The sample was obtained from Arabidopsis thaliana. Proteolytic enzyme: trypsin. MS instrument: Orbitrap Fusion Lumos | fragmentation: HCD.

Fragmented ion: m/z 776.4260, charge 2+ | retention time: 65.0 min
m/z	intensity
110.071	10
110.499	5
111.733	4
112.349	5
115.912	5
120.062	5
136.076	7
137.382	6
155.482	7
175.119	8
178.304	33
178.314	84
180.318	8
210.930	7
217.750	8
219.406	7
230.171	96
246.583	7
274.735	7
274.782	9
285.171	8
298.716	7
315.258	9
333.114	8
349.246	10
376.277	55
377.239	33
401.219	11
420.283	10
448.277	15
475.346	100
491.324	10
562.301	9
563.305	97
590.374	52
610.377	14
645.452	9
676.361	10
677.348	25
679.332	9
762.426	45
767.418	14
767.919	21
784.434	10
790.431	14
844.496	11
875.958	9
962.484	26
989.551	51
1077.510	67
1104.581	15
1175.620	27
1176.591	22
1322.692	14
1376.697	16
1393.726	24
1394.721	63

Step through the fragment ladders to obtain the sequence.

Precursor (2+) at m/z 776.4260: neutral mass 1550.837 Da.

y series read C-terminus first; origin at water plus a proton (19.018):
y1 376.277: +357.259 = K(+229.16)
y2 475.346: +99.069 = V
y3 590.374: +115.028 = D
y5 762.426: +172.052 = a gap that may be D + G (this step gives no order)
y7 989.551: +227.125 = a gap that may be A + R, or L/I + N, or Q + V (this step gives no order)
y8 1104.581: +115.030 = D
y9 1175.620: +71.039 = A
Mass difference, last y ion to MH+: 376.22 = F with the terminal +229.16

Reading the b ions from the N-terminus, with a proton (1.007) as the start:
b1 377.239: +376.232 = F with the terminal +229.16
b2 448.277: +71.038 = A
b3 563.305: +115.028 = D
b4 677.348: +114.043 = N
b5 790.431: +113.083 = L/I
b7 962.484: +172.053 = a gap that may be D + G (this step gives no order)
b8 1077.510: +115.026 = D
Last b ion to whole peptide (MH+, less water): 456.32 = a gap that may be K(+229.16) + V (this step gives no order)

Reading, N- to C-terminus: (tmt)-FADNL{172.053}DVK(tmt) (unresolved stretches are given as masses). Read L as L or I.

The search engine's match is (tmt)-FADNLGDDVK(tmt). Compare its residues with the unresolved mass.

Gap 172.053 -> GD (172.048)
Its calculated mass is 1550.835 Da, and the precursor gives 1550.837.

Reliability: high, 99%
Matched peaks: 230.171 intact tag | 349.246 a1+ | 376.277 y1+ | 377.239 b1+ | 420.283 a2+ | 448.277 b2+ | 475.346 y2+ | 563.305 b3+ | 590.374 y3+ | 677.348 b4+ | 762.426 y5+ | 767.418 parent-H2O++ | 767.919 parent-NH3++ | 790.431 b5+ | 962.484 b7+ | 989.551 y7+ | 1077.510 b8+ | 1104.581 y8+ | 1175.620 y9+